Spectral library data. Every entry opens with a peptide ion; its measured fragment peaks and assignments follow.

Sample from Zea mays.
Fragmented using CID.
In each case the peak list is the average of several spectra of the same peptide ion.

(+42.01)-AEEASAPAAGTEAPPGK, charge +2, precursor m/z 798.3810
243.094,88 "b2"
259.086,77 "int. EE"
372.133,416 "b3"
398.233,387 "y4"
443.170,364 "b4"
469.269,84 "y5"
498.254,85 "y11 2+"
512.190,477 "b5-H2O"
530.200,139 "b5"
583.227,314 "b6-H2O"
598.275,173
601.237,55 "b6"
695.327,56
756.375,152 "y8"
827.412,110 "y9"
898.450,61 "y10"
995.502,999 "y11"
1066.538,138 "y12"
1153.569,165 "y13"
1224.606,53 "y14"
Estimated confidence: very strong, 99%

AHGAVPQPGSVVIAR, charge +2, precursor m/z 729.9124
209.101,67 "b2"
229.100,115
230.075,98
310.806,12
337.158,163 "b4"
338.664,15
408.220,29
409.234,24
415.719,36
417.149,46
419.016,26
419.052,19
431.149,65
436.224,547 "b5"
496.248,61
512.793,83
533.275,56 "b6"
584.257,50
591.268,68
608.334,99
630.316,44
637.322,43
662.339,124
666.798,70
694.399,134
695.891,67
696.349,129
701.232,17
701.424,14 "y7"
706.850,71
712.393,87
714.859,26
716.336,52
722.853,82
725.290,88
731.549,22
731.699,29
732.305,56
798.477,106 "y8"
799.476,158
825.353,19
828.356,69
850.861,70
882.381,56
884.388,54
890.442,58
903.434,71
909.501,56 "y9-NH3"
941.479,128
1001.503,37 "b11"
1007.558,55
1017.479,64
1023.582,999 "y10"
1024.788,22
1027.012,13
1030.448,73
1031.537,79
1122.655,81 "y11"
1123.676,48 "y11 iso1"
1127.524,49
1137.495,63
1157.605,32
1193.693,95 "y12"
1231.508,60
1250.706,118 "y13"
1251.717,197
1284.690,54 "b14"
1316.609,65
1329.745,34
Estimated confidence: very strong, 99%

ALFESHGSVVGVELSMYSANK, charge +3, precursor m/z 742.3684
332.190,134 "b3"
419.217,246 "y4"
450.724,69
542.766,137 "b11 2+"
582.278,415 "y5"
592.300,103 "b12 2+"
600.299,239
656.821,115 "b13 2+"
657.321,203
713.317,418 "y6"
713.381,174
744.345,207
800.347,999 "y7"
811.360,68 "b8-H2O"
829.370,297 "b8"
900.428,132
910.430,164 "b9-H2O"
913.429,519 "y8"
928.438,341 "b9"
991.474,185
1020.976,99 "y19 2+"
1027.504,305 "b10"
1042.471,356 "y9"
1043.568,109
1084.529,568 "b11"
1155.534,111
1183.593,149 "b12"
1198.559,122 "y11"
1312.636,110 "b13"
1313.646,114 "b13 iso1"
Estimated confidence: very strong, 99%

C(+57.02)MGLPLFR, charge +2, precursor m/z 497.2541
188.067,38
195.112,27
199.054,44
205.100,25
216.075,27
235.101,15
240.137,55
249.121,28
262.113,39
264.077,106 "a2"
266.074,28
274.148,18
274.660,31
275.048,25
299.168,30
304.076,31
305.162,87 "y2-NH3"
307.142,14
322.181,66 "y2"
327.141,28
335.700,31
336.113,41
349.093,159 "b3"
351.089,22
351.748,16
352.157,43
356.236,23
359.130,27
394.715,28
401.268,28
408.723,32 "y7-NH3 2+"
418.147,16
418.238,26 "y3-NH3"
421.101,32
431.115,23
432.220,19
434.180,86 "a4"
446.285,27
449.183,18
459.189,30
462.176,37 "b4"
471.300,20
472.290,20
476.162,41
486.320,15
488.291,28
488.737,48 "precursor-NH3 2+"
499.278,36
508.256,53
514.312,23 "y4-H2O"
515.293,117 "y4-NH3"
516.290,64 "y4-NH3 iso1"
532.317,921 "y4"
532.550,32
536.237,13
540.094,12
540.806,25
553.289,29
559.242,36 "b5"
585.373,16
614.336,23
628.371,24 "y5-NH3"
636.342,16
645.400,135 "y5"
647.409,15
648.409,17
670.456,23
680.352,49
701.298,26
702.419,999 "y6"
705.482,12
711.424,31
715.414,16
723.268,16
732.419,29
733.444,22
734.414,19
744.375,31
745.391,41
761.357,16
766.411,16
788.325,23
789.344,18
808.380,21
817.470,12
830.486,17
833.462,290 "y7"
843.443,14
844.433,14
845.467,43
855.458,17
865.408,28
876.391,39
877.447,17
880.464,15
892.517,32
922.486,13
932.427,21
1059.648,13
1189.631,22
Estimated confidence: very strong, 99%